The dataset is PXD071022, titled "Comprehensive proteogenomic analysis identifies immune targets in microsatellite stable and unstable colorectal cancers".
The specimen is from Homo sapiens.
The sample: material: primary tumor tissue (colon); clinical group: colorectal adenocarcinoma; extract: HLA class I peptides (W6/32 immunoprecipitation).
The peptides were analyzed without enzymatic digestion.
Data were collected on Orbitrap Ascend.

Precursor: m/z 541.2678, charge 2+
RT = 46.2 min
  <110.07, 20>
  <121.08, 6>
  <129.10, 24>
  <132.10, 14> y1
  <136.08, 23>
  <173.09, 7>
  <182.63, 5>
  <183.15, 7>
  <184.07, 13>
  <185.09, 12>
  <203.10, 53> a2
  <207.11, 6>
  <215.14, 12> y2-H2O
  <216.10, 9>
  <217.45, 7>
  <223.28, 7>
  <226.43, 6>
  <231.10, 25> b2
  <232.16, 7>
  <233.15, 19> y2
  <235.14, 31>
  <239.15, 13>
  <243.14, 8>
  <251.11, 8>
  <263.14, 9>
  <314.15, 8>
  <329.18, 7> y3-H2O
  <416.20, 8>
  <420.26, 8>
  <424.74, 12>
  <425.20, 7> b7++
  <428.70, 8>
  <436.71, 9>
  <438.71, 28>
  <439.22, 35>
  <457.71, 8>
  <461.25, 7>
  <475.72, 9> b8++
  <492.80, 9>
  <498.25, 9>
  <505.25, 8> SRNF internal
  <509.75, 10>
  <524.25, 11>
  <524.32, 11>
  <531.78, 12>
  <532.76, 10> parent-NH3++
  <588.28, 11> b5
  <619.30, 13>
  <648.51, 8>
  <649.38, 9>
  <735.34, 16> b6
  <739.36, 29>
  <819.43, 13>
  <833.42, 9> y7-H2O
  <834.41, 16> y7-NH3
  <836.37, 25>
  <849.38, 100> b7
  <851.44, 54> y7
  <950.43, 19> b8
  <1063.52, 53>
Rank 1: TESRNFNTL [firm, 99%]
Mods: none
Precursor error: +1.0 ppm
Precursor neutral mass: 1080.521 Da
Residues the ladder does not order: T1-E2, S3-N5